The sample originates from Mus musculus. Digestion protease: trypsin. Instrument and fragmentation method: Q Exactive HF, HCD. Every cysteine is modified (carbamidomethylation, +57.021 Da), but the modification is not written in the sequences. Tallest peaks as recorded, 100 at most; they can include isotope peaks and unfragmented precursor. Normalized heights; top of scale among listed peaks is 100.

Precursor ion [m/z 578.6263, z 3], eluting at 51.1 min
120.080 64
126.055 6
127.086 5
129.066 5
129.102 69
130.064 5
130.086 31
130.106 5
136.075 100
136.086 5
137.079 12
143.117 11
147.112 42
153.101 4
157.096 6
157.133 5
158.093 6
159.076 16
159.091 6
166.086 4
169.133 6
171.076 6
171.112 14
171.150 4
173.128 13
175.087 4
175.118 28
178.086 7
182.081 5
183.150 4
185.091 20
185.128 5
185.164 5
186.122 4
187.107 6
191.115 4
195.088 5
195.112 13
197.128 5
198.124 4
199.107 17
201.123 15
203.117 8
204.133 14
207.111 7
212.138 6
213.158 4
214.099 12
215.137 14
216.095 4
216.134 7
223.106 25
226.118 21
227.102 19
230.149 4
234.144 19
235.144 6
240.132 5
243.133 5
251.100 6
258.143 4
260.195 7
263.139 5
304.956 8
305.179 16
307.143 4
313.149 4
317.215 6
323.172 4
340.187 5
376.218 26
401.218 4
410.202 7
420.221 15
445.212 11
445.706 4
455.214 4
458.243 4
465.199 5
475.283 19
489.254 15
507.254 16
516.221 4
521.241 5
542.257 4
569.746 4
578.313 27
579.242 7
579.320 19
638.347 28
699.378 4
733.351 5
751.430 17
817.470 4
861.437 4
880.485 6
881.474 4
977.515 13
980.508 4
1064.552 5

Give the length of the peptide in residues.
Peptide length = 16 residues.

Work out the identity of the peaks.
147.11 y1 +K
234.14 y2 +S
305.18 y3 +A
376.22 y4 +A
475.28 y5 +V
638.35 y6 +Y
751.43 y7 +L
977.52 y9 +PE
1064.55 y10 +S
251.10 b2 +YS
445.21 b4 +PP
542.26 b5 +P
129.10 y1-18
130.09 y1-17
216.13 y2-18
223.11 a2
313.15 PQS internal
340.19 PEL internal
410.20 PPQS internal
420.22 PPPQ internal
507.25 PPPQS internal
136.08 Imm-Y
130.11 y1-18 isotope
137.08 Imm-Y isotope
235.14 y2 isotope

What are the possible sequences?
{"YSPPPQSPELYVAASK": "99%"}

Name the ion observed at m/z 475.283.
Peak at m/z 475.283, assigned y5: the last 5 residues (VAASK), charge 1+.